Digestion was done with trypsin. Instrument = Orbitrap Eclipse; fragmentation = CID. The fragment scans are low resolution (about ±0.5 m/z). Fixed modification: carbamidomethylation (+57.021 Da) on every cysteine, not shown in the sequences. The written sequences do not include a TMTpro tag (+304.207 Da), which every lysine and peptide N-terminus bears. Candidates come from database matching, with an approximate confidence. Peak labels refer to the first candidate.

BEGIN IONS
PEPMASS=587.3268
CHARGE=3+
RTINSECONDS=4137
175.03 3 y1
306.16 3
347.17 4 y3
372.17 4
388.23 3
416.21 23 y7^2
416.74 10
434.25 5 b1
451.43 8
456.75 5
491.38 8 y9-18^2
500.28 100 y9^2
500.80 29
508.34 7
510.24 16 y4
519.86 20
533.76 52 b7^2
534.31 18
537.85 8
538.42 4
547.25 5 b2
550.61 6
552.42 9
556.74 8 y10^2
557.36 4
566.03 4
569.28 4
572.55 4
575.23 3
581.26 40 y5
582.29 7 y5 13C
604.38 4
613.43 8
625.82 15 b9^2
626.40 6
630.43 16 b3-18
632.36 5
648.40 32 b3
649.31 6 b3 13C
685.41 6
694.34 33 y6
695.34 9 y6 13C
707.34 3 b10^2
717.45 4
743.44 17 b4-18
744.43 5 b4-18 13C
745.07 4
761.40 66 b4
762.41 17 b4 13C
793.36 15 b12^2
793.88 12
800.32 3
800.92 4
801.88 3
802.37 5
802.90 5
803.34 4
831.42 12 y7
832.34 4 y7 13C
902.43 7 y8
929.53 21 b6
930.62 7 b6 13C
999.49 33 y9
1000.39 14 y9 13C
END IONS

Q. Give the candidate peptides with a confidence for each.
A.
1. ELTIPAHLAYGDR - 99%

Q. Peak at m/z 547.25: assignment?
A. The peak at m/z 547.25 belongs to b2, i.e. the first 2 residues (EL), charge 1+.

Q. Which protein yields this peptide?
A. Peptidyl-prolyl cis-trans isomerase (KY5_1440c, A0A291Q4K1), residues 90 to 102.

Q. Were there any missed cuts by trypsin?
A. No site was missed.

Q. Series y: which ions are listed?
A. y1, y3, y4, y5, y6, y7, y8, y9 and y10.